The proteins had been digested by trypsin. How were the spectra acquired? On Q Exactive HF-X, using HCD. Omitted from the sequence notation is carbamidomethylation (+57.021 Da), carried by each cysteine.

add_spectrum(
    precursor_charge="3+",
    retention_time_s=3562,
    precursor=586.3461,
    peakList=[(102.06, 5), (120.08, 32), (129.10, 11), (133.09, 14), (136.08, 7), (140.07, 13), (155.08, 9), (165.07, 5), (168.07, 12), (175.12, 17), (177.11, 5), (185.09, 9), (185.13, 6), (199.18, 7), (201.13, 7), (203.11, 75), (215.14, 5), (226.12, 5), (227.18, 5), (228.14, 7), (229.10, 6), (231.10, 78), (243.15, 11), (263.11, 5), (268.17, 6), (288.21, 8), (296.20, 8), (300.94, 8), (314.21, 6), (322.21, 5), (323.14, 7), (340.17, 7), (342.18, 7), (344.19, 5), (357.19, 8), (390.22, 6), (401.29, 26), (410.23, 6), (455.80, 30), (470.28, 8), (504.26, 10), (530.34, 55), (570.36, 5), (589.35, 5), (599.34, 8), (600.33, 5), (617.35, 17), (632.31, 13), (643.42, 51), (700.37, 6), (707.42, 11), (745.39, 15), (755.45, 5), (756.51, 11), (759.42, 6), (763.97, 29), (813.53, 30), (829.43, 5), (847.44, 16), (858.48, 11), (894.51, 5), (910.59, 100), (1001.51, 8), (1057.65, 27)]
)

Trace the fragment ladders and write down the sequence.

The 3+ precursor at m/z 586.3461 corresponds to a neutral mass of 1756.016 Da.

y series from the C-terminal end, starting value H2O + H+ (19.018):
y1 175.12: +156.10 = R
y2 288.21: +113.09 = L/I
y3 401.29: +113.08 = L/I
y4 530.34: +129.05 = E
y5 643.42: +113.08 = L/I
y6 756.51: +113.09 = L/I
y7 813.53: +57.02 = G
y8 910.59: +97.06 = P
y9 1057.65: +147.06 = F
How far from the last y ion to MH+? 699.37 = a gap that this step does not resolve

b series (read from the N-terminus; start 1.007, a proton):
b2 231.10: +230.09 = a gap that could be E + T, or M + V
b3 344.19: +113.09 = L/I
b ion 700.37: +356.18 = a gap that this step does not resolve
b ion 847.44: +147.07 = F
b ion 1001.51: +154.07 = a gap that could be G + P

The steps fix {230.09}L{356.18}FPGLLELLR, where a mass stands for residues that they leave open. Mass does not tell L from I, so L stands for either.

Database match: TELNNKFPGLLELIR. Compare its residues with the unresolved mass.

TE weighs 230.090, for the gap of 230.09.
NNK weighs 356.181, for the gap of 356.18.
The peptide's calculated mass is 1755.988 Da.

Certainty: 99%
Matched peaks: imm E 102.06, imm F 120.08, internal-PG 155.08, y1 175.12, internal-LL-28 199.18, a2 203.11, internal-LL 227.18, internal-LN 228.14, internal-NN 229.10, b2 231.10, internal-NK 243.15, internal-PGL 268.17, y2 288.21, y5^2 322.21, internal-LNN 342.18, b3 344.19, internal-NNK 357.19, internal-NKF 390.22, y3 401.29, y8^2 455.80, internal-LNNK 470.28, internal-NNKF 504.26, y4 530.34, y5 643.42, b6 700.37, y12^2 707.42, y13-17^2 755.45, y6 756.51, y13^2 763.97, y7 813.53, b7-18 829.43, b7 847.44, y8 910.59, b9 1001.51, y9 1057.65